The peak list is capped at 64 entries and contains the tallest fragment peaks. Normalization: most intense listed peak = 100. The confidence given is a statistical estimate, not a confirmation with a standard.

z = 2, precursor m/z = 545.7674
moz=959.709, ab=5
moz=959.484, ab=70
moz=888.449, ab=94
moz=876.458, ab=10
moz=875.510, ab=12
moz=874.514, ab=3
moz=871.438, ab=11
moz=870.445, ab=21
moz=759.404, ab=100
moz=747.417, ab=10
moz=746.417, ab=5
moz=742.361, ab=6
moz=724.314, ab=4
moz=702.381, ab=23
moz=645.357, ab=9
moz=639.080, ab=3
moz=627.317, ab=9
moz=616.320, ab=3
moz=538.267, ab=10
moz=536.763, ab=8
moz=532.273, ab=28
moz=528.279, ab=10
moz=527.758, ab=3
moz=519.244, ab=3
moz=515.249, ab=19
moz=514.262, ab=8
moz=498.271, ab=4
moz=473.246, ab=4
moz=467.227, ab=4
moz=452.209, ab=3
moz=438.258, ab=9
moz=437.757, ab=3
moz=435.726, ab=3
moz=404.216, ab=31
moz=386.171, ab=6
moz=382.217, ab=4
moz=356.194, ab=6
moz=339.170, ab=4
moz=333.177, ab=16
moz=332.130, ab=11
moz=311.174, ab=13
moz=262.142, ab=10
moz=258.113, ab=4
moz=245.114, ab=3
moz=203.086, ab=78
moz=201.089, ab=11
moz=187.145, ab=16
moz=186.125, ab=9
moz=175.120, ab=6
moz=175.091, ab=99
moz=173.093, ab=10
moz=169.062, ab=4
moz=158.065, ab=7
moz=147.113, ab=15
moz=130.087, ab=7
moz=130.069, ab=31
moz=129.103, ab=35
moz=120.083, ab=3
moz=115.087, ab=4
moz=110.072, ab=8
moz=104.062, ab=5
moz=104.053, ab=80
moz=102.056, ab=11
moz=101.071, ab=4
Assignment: MAEGGIQAADK (confidence 0.99)
PTMs: none
Monoisotopic mass: 1089.5125 Da
Mass error: +7.1 ppm
Explained intensity: 76%
Measured neutral mass: 1089.520 Da
Specificity: one end was not made by the enzyme
Order not fixed by the main ion series: none
Explained peaks:
m/z 759.404: y8
m/z 175.091: a2
m/z 888.449: y9
m/z 104.053: imm(M)
m/z 203.086: b2
m/z 959.484: y10
m/z 129.103: y1-18
m/z 404.216: y4
m/z 532.273: y5
m/z 702.381: y7
m/z 870.445: y9-18
m/z 515.249: y5-17
m/z 333.177: y3
m/z 147.113: y1
m/z 332.130: b3
m/z 201.089: internal AE
m/z 102.056: imm(E)
m/z 262.142: y2
m/z 173.093: internal AE-28
m/z 645.357: y6
m/z 536.763: precursor-18^2+
m/z 514.262: y5-18
m/z 130.087: y1-17
m/z 386.171: internal QAAD
m/z 356.194: internal GGIQ
m/z 101.071: imm(Q)
m/z 245.114: y2-17
m/z 435.726: y9-18^2+

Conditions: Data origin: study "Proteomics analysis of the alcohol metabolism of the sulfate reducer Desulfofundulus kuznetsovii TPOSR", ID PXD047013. The sample under study is from Desulfofundulus sp. TPOSR. Conditions of this sample: strain: TPOSR (DSM 110707); genome: GCF_011393055.1; material: cells; time: mid-exponential phase. Proteins were subjected to digestion with trypsin. Acquisition details: instrument Orbitrap Exploris 480, fragmentation HCD.